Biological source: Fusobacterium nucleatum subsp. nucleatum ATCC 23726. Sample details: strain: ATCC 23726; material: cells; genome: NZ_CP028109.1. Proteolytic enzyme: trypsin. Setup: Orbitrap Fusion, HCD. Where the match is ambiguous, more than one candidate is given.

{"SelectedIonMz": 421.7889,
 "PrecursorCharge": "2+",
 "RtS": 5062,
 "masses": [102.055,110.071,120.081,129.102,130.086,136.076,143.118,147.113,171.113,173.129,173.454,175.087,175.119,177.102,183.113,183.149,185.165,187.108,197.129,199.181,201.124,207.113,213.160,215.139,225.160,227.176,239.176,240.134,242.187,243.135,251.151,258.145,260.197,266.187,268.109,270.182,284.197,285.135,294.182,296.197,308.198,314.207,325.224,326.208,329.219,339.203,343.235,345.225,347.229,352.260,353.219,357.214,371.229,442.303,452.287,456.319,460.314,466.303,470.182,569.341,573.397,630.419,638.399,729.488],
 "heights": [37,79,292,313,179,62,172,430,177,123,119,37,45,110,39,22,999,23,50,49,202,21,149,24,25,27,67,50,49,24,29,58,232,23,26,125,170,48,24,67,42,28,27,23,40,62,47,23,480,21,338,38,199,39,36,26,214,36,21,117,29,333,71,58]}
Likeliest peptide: LVGIISLK - likely; or LVGLISLK - unlikely
Peak labels for the leading candidate: 185.165 -> a2 | 347.229 -> y3 | 147.113 -> y1 | 630.419 -> y6 | 129.102 -> y1-H2O | 260.197 -> y2 | 460.314 -> y4 | 201.124 -> internal IS | 371.229 -> internal GIIS | 130.086 -> y1-NH3 | 171.113 -> internal GI | 143.118 -> internal GI-CO | 284.197 -> internal GII | 213.160 -> b2 | 270.182 -> b3 | 173.129 -> internal IS-CO | 296.197 -> internal IIS-H2O | 729.488 -> y7 | 199.181 -> internal II-CO | 242.187 -> a3 | 329.219 -> y3-H2O | 442.303 -> y4-H2O | 183.113 -> internal IS-H2O | 573.397 -> y5 | 314.207 -> internal IIS | 227.176 -> internal II